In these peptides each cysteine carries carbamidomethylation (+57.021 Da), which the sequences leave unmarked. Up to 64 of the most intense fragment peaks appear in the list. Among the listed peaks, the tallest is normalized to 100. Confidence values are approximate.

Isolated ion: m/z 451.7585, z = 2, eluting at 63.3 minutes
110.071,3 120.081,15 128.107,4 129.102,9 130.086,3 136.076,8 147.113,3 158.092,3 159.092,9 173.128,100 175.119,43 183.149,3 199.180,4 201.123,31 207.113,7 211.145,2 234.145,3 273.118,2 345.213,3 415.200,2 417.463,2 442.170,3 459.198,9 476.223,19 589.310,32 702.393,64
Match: TVILWDR
How sure: 95%
Elemental formula: C42H67N11O11
Theoretical neutral mass: 901.5022 Da
Error: +0.3 ppm
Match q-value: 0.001
Protein match: Uncharacterized protein (A0A3Q7F3D3)
Protein positions: 626-632
Taxon: Solanum lycopersicum
Observed mass: 901.502 Da
Residues the ladder does not order: T1-V2, W5-D6
Ion assignments: [(158.09, "y(1)-NH3"), (159.09, "immonium W"), (173.13, "a(2)"), (175.12, "y(1)"), (201.12, "b(2)"), (273.12, "y(2)-NH3"), (415.20, "int(LWD)"), (459.20, "y(3)-NH3"), (476.22, "y(3)"), (589.31, "y(4)"), (702.39, "y(5)")]

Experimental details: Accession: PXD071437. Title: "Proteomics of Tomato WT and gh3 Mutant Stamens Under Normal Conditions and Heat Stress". Material from Solanum lycopersicum was analysed. The proteins had been digested by trypsin. Instrument | Q Exactive.